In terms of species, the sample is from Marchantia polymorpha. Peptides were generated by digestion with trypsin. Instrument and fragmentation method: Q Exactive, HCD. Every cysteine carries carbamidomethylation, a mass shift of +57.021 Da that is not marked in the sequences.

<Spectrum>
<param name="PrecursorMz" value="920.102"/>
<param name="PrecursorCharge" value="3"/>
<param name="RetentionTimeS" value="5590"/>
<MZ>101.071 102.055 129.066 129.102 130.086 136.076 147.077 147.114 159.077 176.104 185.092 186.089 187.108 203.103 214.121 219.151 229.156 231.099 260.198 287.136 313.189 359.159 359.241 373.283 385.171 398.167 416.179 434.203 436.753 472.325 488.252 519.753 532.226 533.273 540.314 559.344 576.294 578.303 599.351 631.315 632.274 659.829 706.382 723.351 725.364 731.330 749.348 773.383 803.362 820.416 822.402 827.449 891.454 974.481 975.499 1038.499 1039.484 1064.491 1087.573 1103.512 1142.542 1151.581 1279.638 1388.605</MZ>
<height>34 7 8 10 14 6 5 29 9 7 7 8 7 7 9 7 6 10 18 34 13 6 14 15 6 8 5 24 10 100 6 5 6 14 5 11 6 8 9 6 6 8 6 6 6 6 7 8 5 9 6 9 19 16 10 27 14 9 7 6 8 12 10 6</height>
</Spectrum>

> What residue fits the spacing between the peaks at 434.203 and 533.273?
Here the gap is 99.070, a match for valine (V) with its residue mass of 99.068.

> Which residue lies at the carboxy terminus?
K, that is, lysine.

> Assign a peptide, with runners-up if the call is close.
TGQFVSESVEGQTEQIM[+15.9949]ANM[+15.9949]GEILK
Confidence: very high

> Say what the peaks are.
* 147.11 = y1
* 260.20 = y2
* 373.28 = y3
* 559.34 = y5
* 706.38 = y6
* 820.42 = y7
* 891.45 = y8
* 1038.50 = y9
* 519.75 = y9++
* 1151.58 = y10
* 576.29 = y10++
* 1279.64 = y11
* 159.08 = b2
* 287.14 = b3
* 434.20 = b4
* 533.27 = b5
* 749.35 = b7
* 1064.49 = b10
* 129.10 = y1-H2O
* 130.09 = y1-NH3
* 631.32 = y11-H2O++
* 731.33 = b7-H2O
* 1103.51 = b11-H2O
* 359.16 = QTE internal
* 416.18 = EGQT internal
* 101.07 = Imm-Q
* 102.06 = Imm-E

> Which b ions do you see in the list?
b2, b3, b4, b5, b7 and b10.

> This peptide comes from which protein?
Uncharacterized protein (AXG93_4360s1080, A0A176W1C2), residues 40 to 64.

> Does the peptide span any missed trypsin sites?
It has none.